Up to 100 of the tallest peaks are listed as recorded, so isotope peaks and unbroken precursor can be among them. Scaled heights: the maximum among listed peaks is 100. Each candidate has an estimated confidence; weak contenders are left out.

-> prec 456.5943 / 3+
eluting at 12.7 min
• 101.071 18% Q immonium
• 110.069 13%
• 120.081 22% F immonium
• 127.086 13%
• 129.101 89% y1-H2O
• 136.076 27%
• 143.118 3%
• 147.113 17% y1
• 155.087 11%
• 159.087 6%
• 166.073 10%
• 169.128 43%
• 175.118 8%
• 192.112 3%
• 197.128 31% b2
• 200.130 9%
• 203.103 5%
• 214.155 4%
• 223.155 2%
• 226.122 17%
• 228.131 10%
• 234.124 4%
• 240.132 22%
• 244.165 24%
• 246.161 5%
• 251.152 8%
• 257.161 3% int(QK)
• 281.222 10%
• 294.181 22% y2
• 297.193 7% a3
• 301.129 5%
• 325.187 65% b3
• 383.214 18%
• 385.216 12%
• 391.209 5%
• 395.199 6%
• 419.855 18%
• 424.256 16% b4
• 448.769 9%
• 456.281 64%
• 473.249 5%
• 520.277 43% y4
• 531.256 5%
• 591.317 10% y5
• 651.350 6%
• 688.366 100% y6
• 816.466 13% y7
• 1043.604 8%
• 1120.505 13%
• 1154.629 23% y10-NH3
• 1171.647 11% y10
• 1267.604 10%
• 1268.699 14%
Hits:
- [Delta:H(2)C(2)]-VAQVQKPAPEFK - 90%
Modified residues: an acetaldehyde adduct on the N-terminus; Calculated mass: 1366.7609 Da; Precursor mass error: +0.1 ppm; Matched intensity: 52%; Bond coverage: 9 of 11; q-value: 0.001; Observed mass: 1366.761 Da

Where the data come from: Digestion protease: trypsin.